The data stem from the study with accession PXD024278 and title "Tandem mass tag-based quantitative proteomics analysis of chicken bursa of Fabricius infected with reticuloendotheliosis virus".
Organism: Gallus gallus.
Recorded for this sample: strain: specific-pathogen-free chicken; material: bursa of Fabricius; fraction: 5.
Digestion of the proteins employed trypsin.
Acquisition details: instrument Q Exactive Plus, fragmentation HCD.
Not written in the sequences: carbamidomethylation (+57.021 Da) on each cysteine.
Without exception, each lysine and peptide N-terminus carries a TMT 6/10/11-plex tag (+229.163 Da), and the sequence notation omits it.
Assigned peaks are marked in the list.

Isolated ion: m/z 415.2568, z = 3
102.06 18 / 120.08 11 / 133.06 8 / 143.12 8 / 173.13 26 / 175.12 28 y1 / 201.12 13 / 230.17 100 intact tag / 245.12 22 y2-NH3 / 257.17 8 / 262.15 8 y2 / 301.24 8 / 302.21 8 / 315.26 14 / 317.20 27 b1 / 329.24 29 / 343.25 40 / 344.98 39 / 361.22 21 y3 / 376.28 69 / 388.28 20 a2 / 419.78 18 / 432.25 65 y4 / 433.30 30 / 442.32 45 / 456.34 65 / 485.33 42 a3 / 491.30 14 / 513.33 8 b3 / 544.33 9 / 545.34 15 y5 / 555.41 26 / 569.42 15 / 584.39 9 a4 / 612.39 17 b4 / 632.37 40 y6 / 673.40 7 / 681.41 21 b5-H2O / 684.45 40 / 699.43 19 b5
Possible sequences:
1. SVPVSIAVSR (99%)
Modified residues: only the fixed ones; Theoretical neutral mass: 1242.7499 Da; Precursor mass error: -1.0 ppm; Bonds covered: 8 of 9; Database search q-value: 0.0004; Source protein: Signal peptidase complex subunit 3 (SPCS3, P28687); Taxon: Gallus gallus; Observed mass: 1242.749 Da; Order not shown by the fragments: V2-P3